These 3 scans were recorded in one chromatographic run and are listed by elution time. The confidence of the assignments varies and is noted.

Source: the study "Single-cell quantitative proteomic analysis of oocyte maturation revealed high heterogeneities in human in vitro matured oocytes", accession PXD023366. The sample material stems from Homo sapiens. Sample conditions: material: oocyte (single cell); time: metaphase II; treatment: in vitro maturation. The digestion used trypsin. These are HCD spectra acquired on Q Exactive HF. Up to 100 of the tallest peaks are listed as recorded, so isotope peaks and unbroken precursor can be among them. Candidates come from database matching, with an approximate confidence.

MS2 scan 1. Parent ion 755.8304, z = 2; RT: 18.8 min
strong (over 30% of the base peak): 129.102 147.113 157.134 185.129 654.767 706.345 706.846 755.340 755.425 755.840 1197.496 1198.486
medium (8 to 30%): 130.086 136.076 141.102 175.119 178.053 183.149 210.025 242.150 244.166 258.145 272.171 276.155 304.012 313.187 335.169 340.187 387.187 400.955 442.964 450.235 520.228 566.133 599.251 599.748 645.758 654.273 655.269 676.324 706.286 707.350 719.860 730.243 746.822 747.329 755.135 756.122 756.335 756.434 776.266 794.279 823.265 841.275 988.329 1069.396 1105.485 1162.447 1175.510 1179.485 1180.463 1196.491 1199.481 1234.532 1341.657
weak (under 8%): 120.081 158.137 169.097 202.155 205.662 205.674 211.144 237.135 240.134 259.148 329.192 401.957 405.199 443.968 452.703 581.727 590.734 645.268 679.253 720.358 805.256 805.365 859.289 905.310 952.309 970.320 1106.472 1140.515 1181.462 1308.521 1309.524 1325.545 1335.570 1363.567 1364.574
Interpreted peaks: y1 +K (147.113), y2 +E (276.155), y3 +E (405.199), y4 +D (520.228), y6 +GE (706.286), y8 +E(+23.96)E (988.329), b2 +AL (185.129), b3 +Q (313.187), b6 +PLE(+23.96) (676.324), b7 +E (805.365), y1-H2O (129.102), y1-NH3 (130.086), y2-H2O (258.145), y3-H2O (387.187), y8-H2O (970.320), y10-H2O (1180.463), y10-H2O²⁺ (590.734), y11-H2O (1308.521), y11-H2O²⁺ (654.767), a2 (157.134), prec-H2O²⁺ (746.822), int PLE(+23.96)EGE (679.253), a2 isotope (158.137), y2-H2O isotope (259.148), y11-H2O²⁺ isotope (655.269), prec-H2O²⁺ isotope (747.329), y10-H2O isotope (1181.462), y11-H2O isotope (1309.524)
Rank 1: ALQPLEEGEDEEK plus an aluminium ion in place of three protons (+23.958 Da), site not determined (confidence 0.90)
Measured neutral mass: 1509.646 Da

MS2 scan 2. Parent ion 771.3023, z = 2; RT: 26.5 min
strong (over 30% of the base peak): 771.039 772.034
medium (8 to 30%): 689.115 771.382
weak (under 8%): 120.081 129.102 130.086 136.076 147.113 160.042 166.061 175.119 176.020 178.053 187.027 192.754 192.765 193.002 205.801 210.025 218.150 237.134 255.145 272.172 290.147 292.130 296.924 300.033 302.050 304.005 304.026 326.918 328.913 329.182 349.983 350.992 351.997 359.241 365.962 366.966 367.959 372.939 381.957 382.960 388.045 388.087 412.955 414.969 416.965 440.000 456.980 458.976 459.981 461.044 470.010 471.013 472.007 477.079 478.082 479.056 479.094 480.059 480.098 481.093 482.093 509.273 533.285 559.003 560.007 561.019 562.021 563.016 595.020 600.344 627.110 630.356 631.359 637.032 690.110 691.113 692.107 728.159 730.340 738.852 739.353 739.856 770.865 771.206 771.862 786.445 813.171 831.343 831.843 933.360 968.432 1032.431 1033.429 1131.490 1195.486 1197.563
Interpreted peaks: y1 +R (175.119), y3 +AL (359.241), y6 +PSS (630.356), y8 +GV (786.445), b5 (627.110), b7 +EG (813.171), y6 isotope (631.359)
Rank 1: LDDDDEGVPSSALR with an iron(III) ion in place of three protons (+52.911 Da); the site is not settled (confidence 0.40)
Measured neutral mass: 1540.590 Da

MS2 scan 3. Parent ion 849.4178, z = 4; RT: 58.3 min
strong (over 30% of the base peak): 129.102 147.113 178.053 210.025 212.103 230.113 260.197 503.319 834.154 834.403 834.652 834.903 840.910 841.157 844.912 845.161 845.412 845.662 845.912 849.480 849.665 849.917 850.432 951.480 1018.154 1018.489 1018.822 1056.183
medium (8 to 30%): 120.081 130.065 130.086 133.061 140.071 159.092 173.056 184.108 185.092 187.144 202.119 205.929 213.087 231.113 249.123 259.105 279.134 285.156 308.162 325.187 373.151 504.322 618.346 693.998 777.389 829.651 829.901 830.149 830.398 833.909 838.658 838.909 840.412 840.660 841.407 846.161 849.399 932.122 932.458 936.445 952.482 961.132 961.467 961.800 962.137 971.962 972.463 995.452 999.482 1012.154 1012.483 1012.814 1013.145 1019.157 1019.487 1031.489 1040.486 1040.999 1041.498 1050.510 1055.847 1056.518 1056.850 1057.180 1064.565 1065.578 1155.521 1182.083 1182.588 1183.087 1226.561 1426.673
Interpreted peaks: y1 +K (147.113), y2 +L (260.197), y5 +GSV (503.319), y6 +D (618.346), y9 +GFE (951.480), y10 +L (1064.565), y17²⁺ (936.445), y18²⁺ +A (971.962), y19²⁺ +H (1040.486), y19³⁺ (693.998), y22²⁺ +GLI (1182.083), y26³⁺ (932.122), y27³⁺ +S (961.132), y29³⁺ +GN (1018.154), y30³⁺ +I (1055.847), b2 +QT (230.113), b24³⁺ (834.403), y1-H2O (129.102), y1-NH3 (130.086), y19-H2O²⁺ (1031.489), b2-H2O (212.103), b2-NH3 (213.087), b3-H2O (325.187), b17-NH3²⁺ (838.909), a2 (202.119), prec-H2O⁴⁺ (844.912), prec-NH3⁴⁺ (845.161), int DG (173.056), int GNS (259.105), int IGN (285.156), imm. F (120.081), y5 isotope (504.322), prec-NH3⁴⁺ isotope (845.412), prec-NH3⁴⁺ 2nd isotope (845.662), prec-NH3⁴⁺ 3rd isotope (845.912), y26³⁺ isotope (932.458), y9 isotope (952.482), y27³⁺ isotope (961.467), y27³⁺ 2nd isotope (961.800), y27³⁺ 3rd isotope (962.137), y18²⁺ isotope (972.463), y29³⁺ isotope (1018.489), y29³⁺ 2nd isotope (1018.822), y29³⁺ 3rd isotope (1019.157), y30³⁺ isotope (1056.183), y30³⁺ 2nd isotope (1056.518), y30³⁺ 3rd isotope (1056.850), y10 isotope (1065.578), y22²⁺ isotope (1182.588), y22²⁺ 2nd isotope (1183.087)
Rank 1: QTIGNSC(+57.02)GTIGLIHAVANNQDKLGFEDGSVLK with a potassium ion in place of a proton (+37.956 Da) (unlocalised) (confidence 0.90)
Measured neutral mass: 3393.642 Da